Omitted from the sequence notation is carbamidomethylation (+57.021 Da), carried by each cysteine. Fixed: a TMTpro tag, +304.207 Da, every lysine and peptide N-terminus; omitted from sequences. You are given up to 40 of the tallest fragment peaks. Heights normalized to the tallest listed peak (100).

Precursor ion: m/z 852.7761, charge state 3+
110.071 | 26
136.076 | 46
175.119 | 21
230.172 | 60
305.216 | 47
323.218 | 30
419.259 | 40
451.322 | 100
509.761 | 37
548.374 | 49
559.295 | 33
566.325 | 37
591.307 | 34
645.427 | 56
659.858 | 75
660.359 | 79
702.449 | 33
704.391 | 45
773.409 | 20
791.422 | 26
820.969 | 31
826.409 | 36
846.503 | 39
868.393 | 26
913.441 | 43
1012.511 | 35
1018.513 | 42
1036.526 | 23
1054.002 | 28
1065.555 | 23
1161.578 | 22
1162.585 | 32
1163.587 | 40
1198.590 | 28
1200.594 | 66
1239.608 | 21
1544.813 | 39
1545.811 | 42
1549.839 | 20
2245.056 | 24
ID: NFMESVPEPRPSEWDK, probability 0.99
Molecular formula: C102[13C]14H176N24[15N]4O34S
Share of listed intensity explained: 38%
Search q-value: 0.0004
Source protein: Protein 4.1 (EPB41, P11171)
Position in protein: 691-706
Neutral mass: 2555.306 Da
Stretches of unproven order: M3-E4, P7-E8, P9-R10, P11-D15
Fragment matches: y1 451.322, y6 1065.555, y8^2 659.858, y10 1544.813, b1 419.259, b2 566.325, b4 826.409, b5 913.441, b6 1012.511, cleaved tag 305.216, y8^2 iso1 660.359, y10 iso1 1545.811

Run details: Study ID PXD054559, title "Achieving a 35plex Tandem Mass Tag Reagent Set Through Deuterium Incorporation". Sample origin: Homo sapiens. Sample details: material: cells. The digestion used trypsin. Peptide fragmentation: HCD.